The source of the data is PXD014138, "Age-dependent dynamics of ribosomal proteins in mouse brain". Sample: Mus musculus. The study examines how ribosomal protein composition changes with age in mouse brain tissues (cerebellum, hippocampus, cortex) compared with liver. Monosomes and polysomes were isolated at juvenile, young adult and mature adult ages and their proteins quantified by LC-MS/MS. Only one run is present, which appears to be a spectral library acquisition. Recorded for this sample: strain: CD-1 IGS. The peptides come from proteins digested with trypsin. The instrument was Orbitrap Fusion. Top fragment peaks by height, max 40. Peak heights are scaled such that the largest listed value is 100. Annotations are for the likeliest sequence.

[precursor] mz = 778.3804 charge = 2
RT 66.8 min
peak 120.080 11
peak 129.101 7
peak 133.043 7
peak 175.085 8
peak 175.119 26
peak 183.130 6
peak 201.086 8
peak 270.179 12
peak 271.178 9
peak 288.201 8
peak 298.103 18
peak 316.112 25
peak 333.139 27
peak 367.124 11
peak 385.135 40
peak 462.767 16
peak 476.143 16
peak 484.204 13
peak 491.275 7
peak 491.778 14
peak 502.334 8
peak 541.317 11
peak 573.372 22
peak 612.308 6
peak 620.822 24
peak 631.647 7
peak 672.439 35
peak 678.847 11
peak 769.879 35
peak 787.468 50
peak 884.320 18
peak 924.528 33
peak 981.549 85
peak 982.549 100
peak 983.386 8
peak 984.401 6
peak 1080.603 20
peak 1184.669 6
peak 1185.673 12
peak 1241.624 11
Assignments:
ion	m/z
y1	175.12
y2	288.20
y4	502.33
y5	573.37
y6	672.44
y7	787.47
y8	924.53
y8²⁺	462.77
y9	981.55
y9²⁺	491.28
y10	1080.60
y11²⁺	620.82
b2	201.09
b3	316.11
b4	476.14
b8	884.32
b9	983.39
y2-NH3	271.18
y11-NH3²⁺	612.31
b3-H2O	298.10
precursor-NH3²⁺	769.88
C(cam) immonium	133.04
y9 iso1	982.55
Leading candidate: (+27.99)-ATDC(+57.02)VGHDVATLLR
Certainty: high
PTMs: formylation on the N-terminus and carbamidomethylation on C4 | Elemental formula: C64H106N20O23S | Calculated mass: 1554.7460 Da | Mass error: +0.1 ppm | Cleavages seen: 11 of 13 | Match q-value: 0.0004 | Protein match: Hexokinase-1 (Hk1, P17710)